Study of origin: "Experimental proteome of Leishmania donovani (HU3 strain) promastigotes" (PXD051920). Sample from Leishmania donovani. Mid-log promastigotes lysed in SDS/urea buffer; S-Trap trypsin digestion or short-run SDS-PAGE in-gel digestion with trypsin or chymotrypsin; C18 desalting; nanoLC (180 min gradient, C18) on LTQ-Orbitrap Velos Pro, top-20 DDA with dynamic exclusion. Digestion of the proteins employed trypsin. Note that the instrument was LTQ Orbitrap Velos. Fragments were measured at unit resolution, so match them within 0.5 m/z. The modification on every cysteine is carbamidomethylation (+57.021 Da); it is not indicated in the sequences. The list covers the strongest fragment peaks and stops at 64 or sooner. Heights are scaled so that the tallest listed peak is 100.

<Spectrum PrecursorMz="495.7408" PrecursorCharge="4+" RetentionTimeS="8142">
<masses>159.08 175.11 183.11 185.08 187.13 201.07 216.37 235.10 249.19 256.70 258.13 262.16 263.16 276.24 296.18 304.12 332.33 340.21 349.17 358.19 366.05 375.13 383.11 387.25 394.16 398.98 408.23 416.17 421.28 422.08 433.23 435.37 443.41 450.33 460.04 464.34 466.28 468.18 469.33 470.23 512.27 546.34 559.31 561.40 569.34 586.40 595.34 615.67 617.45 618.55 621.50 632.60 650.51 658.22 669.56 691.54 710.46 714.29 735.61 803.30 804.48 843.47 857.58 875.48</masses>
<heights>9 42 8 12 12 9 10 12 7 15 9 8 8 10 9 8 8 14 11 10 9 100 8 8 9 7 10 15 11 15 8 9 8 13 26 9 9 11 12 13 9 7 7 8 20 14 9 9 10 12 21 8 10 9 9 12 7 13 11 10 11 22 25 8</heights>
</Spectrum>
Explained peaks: 175.11 y1+ +R, 304.12 y2+ +Q(+0.98), 561.40 y4+ +EK, 857.58 y7+ +QAP, 201.07 b2+ +EA, 470.23 b10++, 710.46 b15++, 183.11 b2-H2O+, 383.11 b4-H2O+, 559.31 a6+, 658.22 b7+ or y5+
Call: EAEADAAPSPPSQAPEKQ(+0.98)R, probability 0.60 / EAEADAAPSPPSQ(+0.98)APEKQR, probability 0.05
Too few site-determining ions to place the modification firmly.